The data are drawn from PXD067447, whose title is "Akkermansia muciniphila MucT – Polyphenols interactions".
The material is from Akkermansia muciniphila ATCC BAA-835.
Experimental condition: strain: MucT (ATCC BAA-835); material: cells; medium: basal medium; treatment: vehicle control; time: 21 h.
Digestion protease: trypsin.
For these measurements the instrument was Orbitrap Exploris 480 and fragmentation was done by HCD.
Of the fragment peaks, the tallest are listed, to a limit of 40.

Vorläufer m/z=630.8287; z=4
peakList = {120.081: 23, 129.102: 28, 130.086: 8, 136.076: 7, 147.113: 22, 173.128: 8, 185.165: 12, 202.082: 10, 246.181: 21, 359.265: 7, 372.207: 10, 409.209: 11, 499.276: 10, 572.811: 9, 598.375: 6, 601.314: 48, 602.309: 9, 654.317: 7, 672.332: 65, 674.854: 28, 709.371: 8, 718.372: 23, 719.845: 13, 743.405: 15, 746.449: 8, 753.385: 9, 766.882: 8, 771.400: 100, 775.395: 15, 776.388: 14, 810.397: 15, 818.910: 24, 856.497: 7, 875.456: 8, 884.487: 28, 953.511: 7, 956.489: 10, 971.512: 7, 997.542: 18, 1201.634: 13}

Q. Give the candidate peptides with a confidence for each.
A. ETRVDAVLSNSFGFGGHNSSVIVK
Assignment confidence: almost certain, 99%
Also possible: none

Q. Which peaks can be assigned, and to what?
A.
mz,ion
120.081,imm(F)
129.102,y_1-H2O+
130.086,y_1-NH3+
147.113,y_1+
202.082,internal-SN
246.181,y_2+
359.265,y_3+
499.276,y_10++
572.811,y_11++
654.317,b_6-H2O+
672.332,b_6+
674.854,y_13++
709.371,y_14-H2O++
718.372,y_14++
743.405,a_7+
746.449,y_7+
753.385,b_7-H2O+
766.882,y_15-NH3++
771.400,b_7+
775.395,y_15++
810.397,b_16-H2O++
818.910,y_16++
875.456,y_17++
884.487,b_8+
953.511,b_9-H2O+
971.512,b_9+
997.542,y_10+
1201.634,y_12+

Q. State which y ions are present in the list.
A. y1, y2, y3, y7, y10, y11, y12, y13, y14, y15, y16 and y17.

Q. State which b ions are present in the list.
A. b6, b7, b8 and b9.

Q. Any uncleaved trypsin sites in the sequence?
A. The missed-cleavage count is 1, with no cut after R3.